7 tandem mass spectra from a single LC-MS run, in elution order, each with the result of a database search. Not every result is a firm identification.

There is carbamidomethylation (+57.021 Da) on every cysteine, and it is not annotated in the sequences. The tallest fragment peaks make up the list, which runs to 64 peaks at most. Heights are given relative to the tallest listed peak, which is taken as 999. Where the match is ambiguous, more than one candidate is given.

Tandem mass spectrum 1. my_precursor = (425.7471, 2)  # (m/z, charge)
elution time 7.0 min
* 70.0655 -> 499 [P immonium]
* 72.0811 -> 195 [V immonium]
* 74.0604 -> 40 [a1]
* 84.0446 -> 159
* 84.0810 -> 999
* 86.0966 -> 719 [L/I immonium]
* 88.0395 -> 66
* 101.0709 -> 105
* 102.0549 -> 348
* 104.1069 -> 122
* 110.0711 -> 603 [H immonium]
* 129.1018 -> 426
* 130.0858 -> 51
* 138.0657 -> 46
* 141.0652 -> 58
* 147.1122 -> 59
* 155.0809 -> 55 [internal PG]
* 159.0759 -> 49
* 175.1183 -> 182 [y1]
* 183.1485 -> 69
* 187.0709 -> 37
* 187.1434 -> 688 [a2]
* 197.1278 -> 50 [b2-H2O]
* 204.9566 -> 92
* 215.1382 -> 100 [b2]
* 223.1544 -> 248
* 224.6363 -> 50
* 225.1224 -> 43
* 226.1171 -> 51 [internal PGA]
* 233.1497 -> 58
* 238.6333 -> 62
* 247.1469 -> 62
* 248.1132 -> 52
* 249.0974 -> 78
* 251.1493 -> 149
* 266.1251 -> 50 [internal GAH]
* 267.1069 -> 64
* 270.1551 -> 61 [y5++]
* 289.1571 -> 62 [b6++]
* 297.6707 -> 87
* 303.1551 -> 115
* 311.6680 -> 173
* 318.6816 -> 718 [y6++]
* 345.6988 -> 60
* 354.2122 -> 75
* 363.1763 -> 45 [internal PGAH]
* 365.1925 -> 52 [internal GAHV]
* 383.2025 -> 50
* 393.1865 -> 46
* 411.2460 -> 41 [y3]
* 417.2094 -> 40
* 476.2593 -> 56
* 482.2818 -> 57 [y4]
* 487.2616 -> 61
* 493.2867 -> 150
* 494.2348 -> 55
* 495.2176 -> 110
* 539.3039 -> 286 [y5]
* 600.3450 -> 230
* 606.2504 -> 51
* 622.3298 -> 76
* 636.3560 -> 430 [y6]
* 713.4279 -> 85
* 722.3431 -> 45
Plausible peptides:
1) TLPGAHVR, strong, 90%

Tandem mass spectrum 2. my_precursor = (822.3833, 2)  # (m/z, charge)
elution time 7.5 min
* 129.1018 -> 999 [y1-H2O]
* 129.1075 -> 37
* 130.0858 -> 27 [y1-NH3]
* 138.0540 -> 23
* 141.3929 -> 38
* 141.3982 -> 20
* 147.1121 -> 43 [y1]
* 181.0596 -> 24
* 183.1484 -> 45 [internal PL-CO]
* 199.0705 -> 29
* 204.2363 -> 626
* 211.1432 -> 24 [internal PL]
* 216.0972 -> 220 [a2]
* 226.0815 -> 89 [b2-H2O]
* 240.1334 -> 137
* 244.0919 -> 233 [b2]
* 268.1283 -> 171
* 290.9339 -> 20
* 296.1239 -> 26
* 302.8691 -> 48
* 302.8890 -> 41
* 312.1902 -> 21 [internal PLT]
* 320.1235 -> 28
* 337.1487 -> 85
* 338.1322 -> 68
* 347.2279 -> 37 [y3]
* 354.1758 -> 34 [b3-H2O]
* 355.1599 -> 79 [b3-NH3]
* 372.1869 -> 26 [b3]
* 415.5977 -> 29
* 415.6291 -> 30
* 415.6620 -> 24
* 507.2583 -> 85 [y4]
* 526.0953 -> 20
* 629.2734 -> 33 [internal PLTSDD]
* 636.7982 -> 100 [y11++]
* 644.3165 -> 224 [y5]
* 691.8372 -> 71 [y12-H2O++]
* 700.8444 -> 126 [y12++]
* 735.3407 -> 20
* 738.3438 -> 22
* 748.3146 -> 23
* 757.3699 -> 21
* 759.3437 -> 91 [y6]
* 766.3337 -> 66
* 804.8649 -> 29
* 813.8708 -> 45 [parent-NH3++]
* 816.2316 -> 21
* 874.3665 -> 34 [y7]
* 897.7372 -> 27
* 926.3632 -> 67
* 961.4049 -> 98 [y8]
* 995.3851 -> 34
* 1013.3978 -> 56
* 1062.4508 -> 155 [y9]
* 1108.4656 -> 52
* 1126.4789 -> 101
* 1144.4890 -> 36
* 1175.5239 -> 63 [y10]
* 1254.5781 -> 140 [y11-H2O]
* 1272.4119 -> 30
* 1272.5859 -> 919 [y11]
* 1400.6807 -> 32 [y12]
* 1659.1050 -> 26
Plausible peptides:
1) NEKPLTSDDHCSLK, very strong, 99%

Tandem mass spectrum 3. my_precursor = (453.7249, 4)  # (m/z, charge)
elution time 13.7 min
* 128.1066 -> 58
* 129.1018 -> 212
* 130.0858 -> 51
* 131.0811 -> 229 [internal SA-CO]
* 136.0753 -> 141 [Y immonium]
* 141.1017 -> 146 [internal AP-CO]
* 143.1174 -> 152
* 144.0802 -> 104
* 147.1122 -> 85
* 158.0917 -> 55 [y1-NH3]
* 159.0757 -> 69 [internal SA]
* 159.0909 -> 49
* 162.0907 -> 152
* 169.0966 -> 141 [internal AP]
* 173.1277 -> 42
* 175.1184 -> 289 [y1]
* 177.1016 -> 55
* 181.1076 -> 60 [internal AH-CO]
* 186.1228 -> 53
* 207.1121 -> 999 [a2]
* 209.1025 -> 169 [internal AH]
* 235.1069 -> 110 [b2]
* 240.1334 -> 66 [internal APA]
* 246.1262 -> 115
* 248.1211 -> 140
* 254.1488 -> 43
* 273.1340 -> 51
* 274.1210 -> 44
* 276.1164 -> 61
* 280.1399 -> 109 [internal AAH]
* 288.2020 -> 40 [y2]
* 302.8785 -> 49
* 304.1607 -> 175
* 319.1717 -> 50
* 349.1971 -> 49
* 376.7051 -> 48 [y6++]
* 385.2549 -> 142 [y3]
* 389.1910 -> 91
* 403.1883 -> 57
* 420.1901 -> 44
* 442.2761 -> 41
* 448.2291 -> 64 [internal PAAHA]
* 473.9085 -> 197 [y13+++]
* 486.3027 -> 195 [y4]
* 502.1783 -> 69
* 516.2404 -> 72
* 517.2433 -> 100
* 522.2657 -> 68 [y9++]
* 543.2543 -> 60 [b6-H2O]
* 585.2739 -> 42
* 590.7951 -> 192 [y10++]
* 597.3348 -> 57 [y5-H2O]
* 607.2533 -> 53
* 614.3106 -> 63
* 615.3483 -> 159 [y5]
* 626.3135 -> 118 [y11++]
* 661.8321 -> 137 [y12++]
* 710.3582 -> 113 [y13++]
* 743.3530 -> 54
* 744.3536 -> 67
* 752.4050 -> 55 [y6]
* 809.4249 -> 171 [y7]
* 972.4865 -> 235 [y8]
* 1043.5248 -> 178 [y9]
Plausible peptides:
1) SFSAPAAHAYGHETPLR, very strong, 99%

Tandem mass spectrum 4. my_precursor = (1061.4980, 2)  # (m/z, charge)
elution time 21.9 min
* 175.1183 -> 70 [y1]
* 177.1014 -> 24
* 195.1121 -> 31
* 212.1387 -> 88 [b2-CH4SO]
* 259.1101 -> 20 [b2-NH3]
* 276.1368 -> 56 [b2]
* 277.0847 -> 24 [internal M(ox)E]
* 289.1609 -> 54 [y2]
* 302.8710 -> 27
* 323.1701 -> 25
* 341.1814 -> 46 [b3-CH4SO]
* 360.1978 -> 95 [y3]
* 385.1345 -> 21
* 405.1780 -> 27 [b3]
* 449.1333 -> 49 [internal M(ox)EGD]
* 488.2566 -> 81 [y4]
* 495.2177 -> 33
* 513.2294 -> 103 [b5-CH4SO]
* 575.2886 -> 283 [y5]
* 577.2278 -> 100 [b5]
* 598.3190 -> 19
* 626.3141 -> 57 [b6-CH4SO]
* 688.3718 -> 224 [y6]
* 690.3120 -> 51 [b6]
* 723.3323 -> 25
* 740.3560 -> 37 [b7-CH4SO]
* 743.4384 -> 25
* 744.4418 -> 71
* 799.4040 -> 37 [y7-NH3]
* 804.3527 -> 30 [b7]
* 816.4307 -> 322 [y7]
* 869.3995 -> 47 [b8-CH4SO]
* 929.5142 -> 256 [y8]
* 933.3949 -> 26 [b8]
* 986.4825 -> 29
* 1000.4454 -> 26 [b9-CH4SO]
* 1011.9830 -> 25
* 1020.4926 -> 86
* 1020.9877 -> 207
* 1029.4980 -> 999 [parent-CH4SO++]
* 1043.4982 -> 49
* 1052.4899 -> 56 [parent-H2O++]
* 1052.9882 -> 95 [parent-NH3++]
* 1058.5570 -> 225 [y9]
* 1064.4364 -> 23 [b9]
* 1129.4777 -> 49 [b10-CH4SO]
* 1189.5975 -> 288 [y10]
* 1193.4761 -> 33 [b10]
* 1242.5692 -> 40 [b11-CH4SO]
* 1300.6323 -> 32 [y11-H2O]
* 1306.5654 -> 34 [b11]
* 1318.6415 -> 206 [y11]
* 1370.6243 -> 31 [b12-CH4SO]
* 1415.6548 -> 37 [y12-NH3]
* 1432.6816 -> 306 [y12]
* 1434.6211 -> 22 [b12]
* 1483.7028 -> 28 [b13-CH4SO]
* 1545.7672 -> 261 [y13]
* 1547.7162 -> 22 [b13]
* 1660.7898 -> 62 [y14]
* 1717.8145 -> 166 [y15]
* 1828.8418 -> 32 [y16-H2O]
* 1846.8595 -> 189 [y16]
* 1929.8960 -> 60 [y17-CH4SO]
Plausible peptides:
1) KM(ox)EGDLNEMEIQLSQANR, very strong, 99%

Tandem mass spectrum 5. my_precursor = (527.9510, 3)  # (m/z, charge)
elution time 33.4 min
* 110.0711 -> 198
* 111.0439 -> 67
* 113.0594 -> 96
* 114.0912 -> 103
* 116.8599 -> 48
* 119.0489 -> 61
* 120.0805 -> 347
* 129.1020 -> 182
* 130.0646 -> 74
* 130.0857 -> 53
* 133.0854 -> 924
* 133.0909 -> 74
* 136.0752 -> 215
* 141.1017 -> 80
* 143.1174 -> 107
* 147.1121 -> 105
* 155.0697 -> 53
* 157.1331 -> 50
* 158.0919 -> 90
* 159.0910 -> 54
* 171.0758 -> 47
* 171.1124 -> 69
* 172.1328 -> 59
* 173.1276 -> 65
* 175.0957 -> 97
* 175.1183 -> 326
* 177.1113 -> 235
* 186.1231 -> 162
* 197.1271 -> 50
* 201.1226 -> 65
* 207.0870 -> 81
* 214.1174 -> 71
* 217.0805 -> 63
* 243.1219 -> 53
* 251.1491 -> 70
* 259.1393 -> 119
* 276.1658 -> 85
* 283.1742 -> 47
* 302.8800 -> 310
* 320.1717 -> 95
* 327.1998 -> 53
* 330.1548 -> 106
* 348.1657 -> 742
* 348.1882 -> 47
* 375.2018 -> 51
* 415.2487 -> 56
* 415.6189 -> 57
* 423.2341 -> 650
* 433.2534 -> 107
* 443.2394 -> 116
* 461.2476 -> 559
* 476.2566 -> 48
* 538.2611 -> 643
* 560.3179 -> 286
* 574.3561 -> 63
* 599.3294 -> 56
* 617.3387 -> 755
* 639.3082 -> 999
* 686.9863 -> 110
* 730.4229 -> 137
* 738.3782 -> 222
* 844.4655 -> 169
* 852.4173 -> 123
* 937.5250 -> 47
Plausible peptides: no confident match

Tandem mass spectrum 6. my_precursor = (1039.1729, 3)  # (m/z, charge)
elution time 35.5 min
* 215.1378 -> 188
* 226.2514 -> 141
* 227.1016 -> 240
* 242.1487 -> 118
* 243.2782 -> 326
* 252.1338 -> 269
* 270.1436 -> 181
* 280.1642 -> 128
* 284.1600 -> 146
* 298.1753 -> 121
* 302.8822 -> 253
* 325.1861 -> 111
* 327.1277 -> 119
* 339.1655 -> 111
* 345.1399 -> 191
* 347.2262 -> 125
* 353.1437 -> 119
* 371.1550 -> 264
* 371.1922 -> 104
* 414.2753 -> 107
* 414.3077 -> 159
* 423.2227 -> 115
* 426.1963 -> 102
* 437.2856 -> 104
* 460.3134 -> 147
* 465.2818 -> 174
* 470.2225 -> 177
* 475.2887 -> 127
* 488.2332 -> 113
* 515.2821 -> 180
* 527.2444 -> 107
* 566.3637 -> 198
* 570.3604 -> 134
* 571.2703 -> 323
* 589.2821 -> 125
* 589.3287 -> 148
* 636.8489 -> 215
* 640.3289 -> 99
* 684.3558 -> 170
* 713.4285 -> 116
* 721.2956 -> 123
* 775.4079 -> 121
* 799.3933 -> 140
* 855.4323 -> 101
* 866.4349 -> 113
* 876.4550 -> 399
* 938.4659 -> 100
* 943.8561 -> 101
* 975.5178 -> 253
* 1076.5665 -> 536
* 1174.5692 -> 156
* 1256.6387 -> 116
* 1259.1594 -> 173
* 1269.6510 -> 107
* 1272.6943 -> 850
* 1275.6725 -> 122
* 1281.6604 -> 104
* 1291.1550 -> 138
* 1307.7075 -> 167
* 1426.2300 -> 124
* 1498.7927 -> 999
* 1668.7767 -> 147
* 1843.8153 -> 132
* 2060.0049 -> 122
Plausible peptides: no peptide assigned

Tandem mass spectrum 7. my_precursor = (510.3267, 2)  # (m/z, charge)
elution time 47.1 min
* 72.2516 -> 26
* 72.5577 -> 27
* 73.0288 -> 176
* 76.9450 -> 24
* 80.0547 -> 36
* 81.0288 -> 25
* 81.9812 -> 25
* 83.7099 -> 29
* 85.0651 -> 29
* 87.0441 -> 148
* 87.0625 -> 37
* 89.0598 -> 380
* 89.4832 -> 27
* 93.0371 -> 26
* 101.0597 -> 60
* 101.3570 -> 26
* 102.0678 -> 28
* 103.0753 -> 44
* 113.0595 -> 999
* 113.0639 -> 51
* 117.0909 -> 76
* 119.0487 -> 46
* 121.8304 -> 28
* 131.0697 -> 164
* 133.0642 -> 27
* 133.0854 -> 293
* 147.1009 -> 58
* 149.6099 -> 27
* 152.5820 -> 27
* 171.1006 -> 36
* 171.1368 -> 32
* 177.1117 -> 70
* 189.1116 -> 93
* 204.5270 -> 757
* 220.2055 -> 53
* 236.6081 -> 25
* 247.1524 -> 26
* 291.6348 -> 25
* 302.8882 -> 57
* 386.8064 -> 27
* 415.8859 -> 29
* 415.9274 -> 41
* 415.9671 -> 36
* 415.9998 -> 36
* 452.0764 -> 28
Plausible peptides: no confident match

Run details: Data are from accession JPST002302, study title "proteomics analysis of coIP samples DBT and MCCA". In terms of species, the sample is from Mus musculus. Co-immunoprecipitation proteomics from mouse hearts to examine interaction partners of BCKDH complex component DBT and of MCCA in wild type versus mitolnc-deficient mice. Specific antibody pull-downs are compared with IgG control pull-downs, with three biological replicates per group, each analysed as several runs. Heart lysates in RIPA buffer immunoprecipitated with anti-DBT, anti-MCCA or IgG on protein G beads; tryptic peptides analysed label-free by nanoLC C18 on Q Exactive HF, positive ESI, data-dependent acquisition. Recorded for this sample: genotype: wild type; treatment: anti-MCCA antibody pull-down. Protein cleavage by trypsin. Ion dissociation was performed by HCD.